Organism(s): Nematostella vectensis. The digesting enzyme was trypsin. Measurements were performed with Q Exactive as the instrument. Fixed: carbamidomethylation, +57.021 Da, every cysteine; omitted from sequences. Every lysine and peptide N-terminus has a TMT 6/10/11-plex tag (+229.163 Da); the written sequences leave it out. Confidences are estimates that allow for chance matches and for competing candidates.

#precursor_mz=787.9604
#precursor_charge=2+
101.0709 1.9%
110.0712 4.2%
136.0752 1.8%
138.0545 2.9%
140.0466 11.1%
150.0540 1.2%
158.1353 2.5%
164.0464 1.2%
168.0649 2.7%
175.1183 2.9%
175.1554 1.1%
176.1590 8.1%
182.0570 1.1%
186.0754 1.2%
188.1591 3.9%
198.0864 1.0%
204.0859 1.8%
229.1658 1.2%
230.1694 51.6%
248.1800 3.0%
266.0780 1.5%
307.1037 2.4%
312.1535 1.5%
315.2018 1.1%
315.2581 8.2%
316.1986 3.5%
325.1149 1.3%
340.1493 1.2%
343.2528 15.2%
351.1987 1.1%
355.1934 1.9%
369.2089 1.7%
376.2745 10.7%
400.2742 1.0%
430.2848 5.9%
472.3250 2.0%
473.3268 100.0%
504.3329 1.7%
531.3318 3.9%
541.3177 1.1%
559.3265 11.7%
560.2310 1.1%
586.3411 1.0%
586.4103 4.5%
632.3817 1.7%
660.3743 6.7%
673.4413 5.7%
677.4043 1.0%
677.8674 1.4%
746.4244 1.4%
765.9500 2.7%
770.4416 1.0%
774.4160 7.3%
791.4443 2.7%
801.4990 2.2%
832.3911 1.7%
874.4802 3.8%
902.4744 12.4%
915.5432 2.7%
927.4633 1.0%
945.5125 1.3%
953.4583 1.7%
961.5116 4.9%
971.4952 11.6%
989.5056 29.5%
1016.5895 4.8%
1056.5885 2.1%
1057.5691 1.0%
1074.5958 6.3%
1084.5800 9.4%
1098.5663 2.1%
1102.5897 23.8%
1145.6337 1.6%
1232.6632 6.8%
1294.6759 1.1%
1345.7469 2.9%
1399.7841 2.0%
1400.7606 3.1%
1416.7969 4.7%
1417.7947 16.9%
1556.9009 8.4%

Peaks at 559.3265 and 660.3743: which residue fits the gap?
With a residue mass of 101.0477, threonine (T) matches the gap of 101.0478.

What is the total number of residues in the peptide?
Length: 10 residues.

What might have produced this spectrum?
LSETNQSIPK - confident

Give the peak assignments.
- 376.2745: y1
- 473.3268: y2
- 586.4103: y3
- 673.4413: y4
- 801.4990: y5
- 915.5432: y6
- 1016.5895: y7
- 1145.6337: y8
- 1232.6632: y9
- 343.2528: b1
- 430.2848: b2
- 559.3265: b3
- 660.3743: b4
- 774.4160: b5
- 902.4744: b6
- 989.5056: b7
- 1102.5897: b8
- 541.3177: b3-H2O
- 971.4952: b7-H2O
- 1084.5800: b8-H2O
- 315.2581: a1
- 531.3318: a3
- 632.3817: a4
- 746.4244: a5
- 874.4802: a6
- 961.5116: a7
- 1074.5958: a8
- 101.0709: immonium Q
- 230.1694: tag ion

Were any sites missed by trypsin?
None were missed.

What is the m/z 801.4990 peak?
What appears at m/z 801.4990 is y5, namely the last 5 residues (QSIPK), charge 1+.

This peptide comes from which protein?
CLIC N-terminal domain-containing protein (NEMVEDRAFT_v1g242968, A7S5C0), residues 90 to 99.